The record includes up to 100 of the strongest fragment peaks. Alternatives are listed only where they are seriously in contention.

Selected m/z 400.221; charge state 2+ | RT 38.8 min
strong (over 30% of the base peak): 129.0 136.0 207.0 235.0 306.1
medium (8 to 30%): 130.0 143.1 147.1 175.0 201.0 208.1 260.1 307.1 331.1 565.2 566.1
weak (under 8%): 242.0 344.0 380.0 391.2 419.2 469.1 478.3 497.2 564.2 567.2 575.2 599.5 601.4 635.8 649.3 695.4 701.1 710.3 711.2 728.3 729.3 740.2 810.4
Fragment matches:
- 147.1: y1
- 260.1: y2
- 331.1: y3
- 478.3: y4
- 565.2: y5
- 728.3: y6
- 235.0: b2
- 469.1: b4
- 129.0: y1-H2O
- 242.0: y2-H2O
- 710.3: y6-H2O
- 207.0: a2
- 391.2: precursor-H2O(2+)
- 136.0: immonium Y
- 566.1: y5 isotope
- 729.3: y6 isotope
Top candidate: AYSFALK - 0.99
Modifications: none | Formula: C39H58N8O10 | Theoretical neutral mass: 798.4276 Da | Share of listed intensity explained: 71% | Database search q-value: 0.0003 | Order not fixed by the main ion series: none

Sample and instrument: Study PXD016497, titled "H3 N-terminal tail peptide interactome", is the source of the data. Material from Xenopus laevis was analysed. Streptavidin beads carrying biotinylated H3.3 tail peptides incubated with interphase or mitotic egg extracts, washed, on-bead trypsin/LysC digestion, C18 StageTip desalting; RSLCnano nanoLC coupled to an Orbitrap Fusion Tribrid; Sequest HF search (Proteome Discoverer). Sample conditions: material: egg extract; extract: biotinylated H3.3 N-terminal tail peptide pull-down, streptavidin beads. The peptides result from digestion with trypsin. MS2 fragmentation method: HCD. Low-resolution MS/MS; allow 0.5 m/z on fragment masses.